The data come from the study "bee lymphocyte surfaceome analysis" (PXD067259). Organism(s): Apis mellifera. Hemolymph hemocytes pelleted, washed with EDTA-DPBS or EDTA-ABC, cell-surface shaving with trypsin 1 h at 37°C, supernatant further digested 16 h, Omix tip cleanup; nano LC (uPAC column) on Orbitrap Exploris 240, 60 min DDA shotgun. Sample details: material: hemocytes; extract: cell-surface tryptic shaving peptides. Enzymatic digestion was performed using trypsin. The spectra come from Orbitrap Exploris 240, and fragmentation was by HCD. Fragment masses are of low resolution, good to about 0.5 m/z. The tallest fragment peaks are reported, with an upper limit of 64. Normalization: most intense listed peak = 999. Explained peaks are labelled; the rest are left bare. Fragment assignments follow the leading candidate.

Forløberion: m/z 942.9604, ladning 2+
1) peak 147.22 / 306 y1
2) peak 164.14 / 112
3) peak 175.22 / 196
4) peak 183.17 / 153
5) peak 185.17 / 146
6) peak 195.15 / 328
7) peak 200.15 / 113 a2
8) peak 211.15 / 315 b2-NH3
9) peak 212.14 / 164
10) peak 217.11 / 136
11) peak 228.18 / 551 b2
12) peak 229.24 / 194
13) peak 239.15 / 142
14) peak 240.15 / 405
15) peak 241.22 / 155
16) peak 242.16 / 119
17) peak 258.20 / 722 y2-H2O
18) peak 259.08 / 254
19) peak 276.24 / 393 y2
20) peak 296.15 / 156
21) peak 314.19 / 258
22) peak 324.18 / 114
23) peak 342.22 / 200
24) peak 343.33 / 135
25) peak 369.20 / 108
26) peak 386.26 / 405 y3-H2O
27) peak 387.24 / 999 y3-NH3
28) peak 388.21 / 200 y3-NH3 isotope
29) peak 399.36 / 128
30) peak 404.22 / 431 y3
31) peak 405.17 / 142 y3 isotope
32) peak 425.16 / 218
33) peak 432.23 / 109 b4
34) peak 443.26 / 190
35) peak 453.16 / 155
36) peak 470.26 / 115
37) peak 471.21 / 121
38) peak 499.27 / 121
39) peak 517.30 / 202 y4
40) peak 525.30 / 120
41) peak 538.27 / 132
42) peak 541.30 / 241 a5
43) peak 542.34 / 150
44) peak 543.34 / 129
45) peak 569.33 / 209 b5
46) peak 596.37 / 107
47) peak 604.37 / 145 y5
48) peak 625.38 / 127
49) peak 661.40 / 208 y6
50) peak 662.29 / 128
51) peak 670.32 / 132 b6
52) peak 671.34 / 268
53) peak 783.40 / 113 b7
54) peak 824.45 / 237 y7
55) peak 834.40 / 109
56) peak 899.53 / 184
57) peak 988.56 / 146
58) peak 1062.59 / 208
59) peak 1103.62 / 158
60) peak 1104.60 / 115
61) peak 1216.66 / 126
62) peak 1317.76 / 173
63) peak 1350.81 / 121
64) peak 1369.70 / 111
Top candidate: VQFGHTIDYYGSIQEK
Estimated probability: 99%
Chemical formula: C86H125N21O27
Error: +0.5 ppm
Explained intensity: 46%
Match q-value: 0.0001
Protein match: Very long-chain specific acyl-CoA dehydrogenase, mitochondrial (LOC412025, A0A7M7GP99)
Protein's organism: Apis mellifera
Precursor neutral mass: 1883.906 Da
Residues the ladder does not order: V1-Q2, F3-G4, D8-Y9